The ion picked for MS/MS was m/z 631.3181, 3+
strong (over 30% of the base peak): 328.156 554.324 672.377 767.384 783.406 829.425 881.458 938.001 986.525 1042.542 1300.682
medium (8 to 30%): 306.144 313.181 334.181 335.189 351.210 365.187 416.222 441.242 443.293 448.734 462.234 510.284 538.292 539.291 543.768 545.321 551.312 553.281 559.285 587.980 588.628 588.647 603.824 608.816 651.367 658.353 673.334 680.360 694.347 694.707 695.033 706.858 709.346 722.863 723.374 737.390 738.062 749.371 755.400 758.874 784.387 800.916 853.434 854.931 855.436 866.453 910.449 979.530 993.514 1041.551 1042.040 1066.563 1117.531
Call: SFGGVVEVGAHWIHGPSR 0.99
Monoisotopic mass: 1890.9489 Da
Precursor error: -8.7 ppm
Bond coverage: 9 of 17
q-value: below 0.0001
Order taken from the database: S1-F2, G4-V5, G9-I13, P16-R18
What each peak is: 416.222 = y4, 553.281 = y5, 559.285 = y10²⁺, 608.816 = y11²⁺, 673.334 = y12²⁺, 722.863 = y13²⁺, 767.384 = b15²⁺, 800.916 = y15²⁺, 829.425 = y16²⁺
Likely also present: LLAQQPLPVHQPHSLVSEGFTVK (4+), giving 551.312 = y5, 554.324 = b5, 680.360 = y6, 866.453 = y8, 1300.682 = y12

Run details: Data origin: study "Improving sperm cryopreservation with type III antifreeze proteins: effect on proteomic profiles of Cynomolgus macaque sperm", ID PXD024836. Conditions of this sample: organism: Macaca fascicularis; material: sperm. Digestion was done with trypsin. Source instrument: timsTOF Pro.